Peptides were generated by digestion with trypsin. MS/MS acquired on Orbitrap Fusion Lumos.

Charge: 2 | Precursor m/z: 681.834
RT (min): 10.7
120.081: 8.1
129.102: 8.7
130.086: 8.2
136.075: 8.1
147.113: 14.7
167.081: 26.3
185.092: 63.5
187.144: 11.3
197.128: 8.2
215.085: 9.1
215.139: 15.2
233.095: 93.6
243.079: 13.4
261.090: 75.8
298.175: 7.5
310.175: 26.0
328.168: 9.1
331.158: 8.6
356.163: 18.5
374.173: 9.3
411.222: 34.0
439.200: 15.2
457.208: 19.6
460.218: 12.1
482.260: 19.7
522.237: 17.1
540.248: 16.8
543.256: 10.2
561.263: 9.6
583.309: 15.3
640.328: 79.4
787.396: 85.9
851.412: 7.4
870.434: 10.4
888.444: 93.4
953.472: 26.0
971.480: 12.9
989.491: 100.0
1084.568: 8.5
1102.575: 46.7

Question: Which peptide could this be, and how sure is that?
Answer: EMLTTFGTATYK
Chance of being right: 99%

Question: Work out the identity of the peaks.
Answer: 147.11 [y1], 310.18 [y2], 411.22 [y3], 482.26 [y4], 583.31 [y5], 640.33 [y6], 787.40 [y7], 888.44 [y8], 989.49 [y9], 1102.58 [y10], 261.09 [b2], 374.17 [b3], 129.10 [y1-H2O], 130.09 [y1-NH3], 870.43 [y8-H2O], 971.48 [y9-H2O], 1084.57 [y10-H2O], 243.08 [b2-H2O], 356.16 [b3-H2O], 457.21 [b4-H2O], 233.10 [a2], 187.14 [int(LT-CO)], 197.13 [int(LT-H2O)], 215.14 [int(LT)], 331.16 [int(GTAT)], 120.08 [imm(F)], 136.08 [imm(Y)]

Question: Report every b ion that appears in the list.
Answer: b2 and b3.

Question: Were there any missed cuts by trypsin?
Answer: Count: 0.

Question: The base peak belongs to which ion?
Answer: mz=989.491; ion=y9; description=the last 9 residues (TTFGTATYK), charge 1+